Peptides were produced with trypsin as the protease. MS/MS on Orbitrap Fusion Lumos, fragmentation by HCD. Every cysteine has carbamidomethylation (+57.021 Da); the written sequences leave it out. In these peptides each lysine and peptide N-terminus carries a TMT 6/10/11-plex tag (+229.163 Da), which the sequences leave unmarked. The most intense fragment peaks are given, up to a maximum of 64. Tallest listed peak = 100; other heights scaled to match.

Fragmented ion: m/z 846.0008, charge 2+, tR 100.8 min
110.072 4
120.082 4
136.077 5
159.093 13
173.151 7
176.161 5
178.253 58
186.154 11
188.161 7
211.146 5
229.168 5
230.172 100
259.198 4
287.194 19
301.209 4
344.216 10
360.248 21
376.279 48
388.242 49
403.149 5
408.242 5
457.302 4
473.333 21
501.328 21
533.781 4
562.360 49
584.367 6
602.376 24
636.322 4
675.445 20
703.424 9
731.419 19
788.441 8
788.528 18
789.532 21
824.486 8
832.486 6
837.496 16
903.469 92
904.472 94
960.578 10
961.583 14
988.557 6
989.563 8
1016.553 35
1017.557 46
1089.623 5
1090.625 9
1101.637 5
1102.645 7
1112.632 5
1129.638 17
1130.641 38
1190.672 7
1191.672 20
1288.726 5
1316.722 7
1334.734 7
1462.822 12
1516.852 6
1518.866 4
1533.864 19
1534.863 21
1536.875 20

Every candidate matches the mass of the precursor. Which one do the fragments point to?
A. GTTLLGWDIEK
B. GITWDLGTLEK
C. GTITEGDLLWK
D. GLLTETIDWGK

The answer is C, GTITEGDLLWK. Per candidate, the matched b and y ions number 5 for A, 4 for B, 16 for C and 2 for D.

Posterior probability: 99%
Assigned peaks:
- 159.093: imm(W)
- 230.172: tag ion
- 259.198: a1
- 287.194: b1
- 360.248: a2
- 376.279: y1
- 388.242: b2
- 403.149: internal-TEGD
- 473.333: a3
- 501.328: b3
- 562.360: y2
- 584.367: b4-H2O
- 602.376: b4
- 675.445: y3
- 703.424: a5
- 731.419: b5
- 788.441: b6
- 788.528: y4
- 903.469: b7
- 904.472: b7 13C
- 960.578: y6
- 988.557: a8
- 1016.553: b8
- 1089.623: y7
- 1101.637: a9
- 1102.645: a9 13C
- 1129.638: b9
- 1190.672: y8